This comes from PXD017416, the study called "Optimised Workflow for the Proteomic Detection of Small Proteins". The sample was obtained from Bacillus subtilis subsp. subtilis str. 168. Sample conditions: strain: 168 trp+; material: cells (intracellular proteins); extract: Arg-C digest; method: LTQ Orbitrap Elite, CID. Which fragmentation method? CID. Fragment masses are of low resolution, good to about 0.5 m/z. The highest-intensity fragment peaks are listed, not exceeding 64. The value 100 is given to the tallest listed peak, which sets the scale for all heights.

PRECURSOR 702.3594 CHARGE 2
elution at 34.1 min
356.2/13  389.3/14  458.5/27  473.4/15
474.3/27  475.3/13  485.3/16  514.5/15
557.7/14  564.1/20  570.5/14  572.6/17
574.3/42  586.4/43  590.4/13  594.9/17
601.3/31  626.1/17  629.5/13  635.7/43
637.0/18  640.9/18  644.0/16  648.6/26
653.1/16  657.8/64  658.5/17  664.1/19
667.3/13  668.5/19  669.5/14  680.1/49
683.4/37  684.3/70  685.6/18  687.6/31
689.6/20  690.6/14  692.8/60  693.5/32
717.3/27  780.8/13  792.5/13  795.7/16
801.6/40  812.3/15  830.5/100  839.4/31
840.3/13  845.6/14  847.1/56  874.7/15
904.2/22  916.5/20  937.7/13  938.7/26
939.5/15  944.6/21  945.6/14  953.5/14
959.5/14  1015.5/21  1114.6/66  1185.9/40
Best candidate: MNKTELINAVAEA
Posterior probability: 0.99
Alternative assignments: -
Modifications: none | Elemental formula: C59H102N16O21S | Mass error: -6.0 ppm | Matched intensity: 30% | Backbone bonds with an ion: 7 of 12 | Protein match: DNA-binding protein HU 1 (hbs, P08821) | Residues: 1-13 | Taxon: Bacillus subtilis | Observed mass: 1402.704 Da | Stretches of unproven order: N2-L6, E12-A13
Assignments: {"356.2": "b3-18", "389.3": "y4", "574.3": "y6", "586.4": "b5-18", "637.0": "y12^2", "687.6": "y7", "693.5": "precursor-18^2", "717.3": "b6", "830.5": "b7", "944.6": "b8", "945.6": "b8 M+1", "1015.5": "b9", "1114.6": "b10", "1185.9": "b11"}